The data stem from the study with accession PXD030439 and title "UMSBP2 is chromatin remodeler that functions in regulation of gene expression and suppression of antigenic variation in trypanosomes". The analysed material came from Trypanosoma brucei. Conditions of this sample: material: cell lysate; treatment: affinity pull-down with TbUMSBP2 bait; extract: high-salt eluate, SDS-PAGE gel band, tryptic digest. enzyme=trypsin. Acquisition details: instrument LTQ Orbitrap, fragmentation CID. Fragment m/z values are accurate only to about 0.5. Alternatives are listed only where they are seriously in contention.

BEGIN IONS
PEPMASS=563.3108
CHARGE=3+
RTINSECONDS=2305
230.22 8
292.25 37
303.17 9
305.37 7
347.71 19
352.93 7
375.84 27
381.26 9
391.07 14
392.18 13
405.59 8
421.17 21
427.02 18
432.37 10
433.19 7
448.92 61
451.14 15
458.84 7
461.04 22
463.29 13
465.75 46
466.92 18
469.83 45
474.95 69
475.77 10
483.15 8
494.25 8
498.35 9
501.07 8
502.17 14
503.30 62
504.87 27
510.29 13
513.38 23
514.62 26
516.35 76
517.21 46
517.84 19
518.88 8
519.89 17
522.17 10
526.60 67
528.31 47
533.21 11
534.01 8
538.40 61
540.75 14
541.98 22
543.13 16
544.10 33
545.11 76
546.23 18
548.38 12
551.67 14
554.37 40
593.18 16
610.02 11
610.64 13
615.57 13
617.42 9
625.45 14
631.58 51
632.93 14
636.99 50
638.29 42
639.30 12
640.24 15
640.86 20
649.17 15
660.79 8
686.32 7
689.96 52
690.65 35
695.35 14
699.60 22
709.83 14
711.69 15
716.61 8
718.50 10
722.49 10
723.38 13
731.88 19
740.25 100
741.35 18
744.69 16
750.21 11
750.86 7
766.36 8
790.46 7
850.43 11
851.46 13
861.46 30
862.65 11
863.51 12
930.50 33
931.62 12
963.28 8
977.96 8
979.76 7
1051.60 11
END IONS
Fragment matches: 538.40 is y_4; 851.46 is y_7 +TLV; 474.95 is y_8 2+ +P; 292.25 is b_2 +YK; 740.25 is b_6; 469.83 is b_8 2+ +PT; 1051.60 is b_9 +L; 526.60 is b_9 2+; 391.07 is y_3 or b_3; 741.35 is b_6 iso1
Candidate peptides:
- YKVEGYPTLVFFPK (99%)
PTMs: none
Calculated mass: 1686.9021 Da
Error: +5.0 ppm
Bonds covered: 6 of 13